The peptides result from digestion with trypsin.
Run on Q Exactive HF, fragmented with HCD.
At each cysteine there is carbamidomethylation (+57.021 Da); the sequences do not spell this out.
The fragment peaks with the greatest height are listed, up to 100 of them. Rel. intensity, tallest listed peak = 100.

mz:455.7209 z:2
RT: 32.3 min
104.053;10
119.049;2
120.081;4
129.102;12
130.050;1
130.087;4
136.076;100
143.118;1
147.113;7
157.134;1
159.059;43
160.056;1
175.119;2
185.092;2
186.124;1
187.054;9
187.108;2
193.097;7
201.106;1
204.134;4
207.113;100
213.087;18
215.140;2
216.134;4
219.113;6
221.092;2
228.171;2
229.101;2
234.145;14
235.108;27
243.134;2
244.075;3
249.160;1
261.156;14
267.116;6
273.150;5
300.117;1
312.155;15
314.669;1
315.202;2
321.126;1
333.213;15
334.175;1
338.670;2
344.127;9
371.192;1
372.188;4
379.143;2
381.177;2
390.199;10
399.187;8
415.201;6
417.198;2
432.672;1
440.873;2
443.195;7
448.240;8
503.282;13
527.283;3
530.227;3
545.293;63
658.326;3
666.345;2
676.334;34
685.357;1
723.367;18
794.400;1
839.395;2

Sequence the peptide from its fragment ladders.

The neutral mass calculated from the precursor m/z 455.7209 and charge 2+ is 909.427 Da.

y ions read from the C-terminal end; the starting point is water plus a proton (19.018):
y1 147.113: +128.095 = K
y2 234.145: +87.032 = S
y3 333.213: +99.068 = V
y4 448.240: +115.027 = D
y5 545.293: +97.053 = P
y6 676.334: +131.041 = M
y7 839.395: +163.061 = Y
Subtract the last y ion from the whole peptide (MH+): 71.04 = A

Peptide: AYMPDVSK | calculated mass: 909.427 Da.

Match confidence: 0.99
Peak labels: {"147.113": "y(1)", "234.145": "y(2)", "333.213": "y(3)", "448.240": "y(4)", "545.293": "y(5)", "273.150": "y(5)^2", "676.334": "y(6)", "338.670": "y(6)^2", "839.395": "y(7)", "235.108": "b(2)", "129.102": "y(1)-H2O", "130.087": "y(1)-NH3", "216.134": "y(2)-H2O", "315.202": "y(3)-H2O", "527.283": "y(5)-H2O", "658.326": "y(6)-H2O", "207.113": "a(2)", "185.092": "PD-CO internal", "187.108": "VS internal", "201.106": "MP-CO internal", "213.087": "PD internal", "229.101": "MP internal", "312.155": "PDV internal", "344.127": "MPD internal", "399.187": "PDVS internal", "443.195": "MPDV internal", "104.053": "imm M", "136.076": "imm Y"}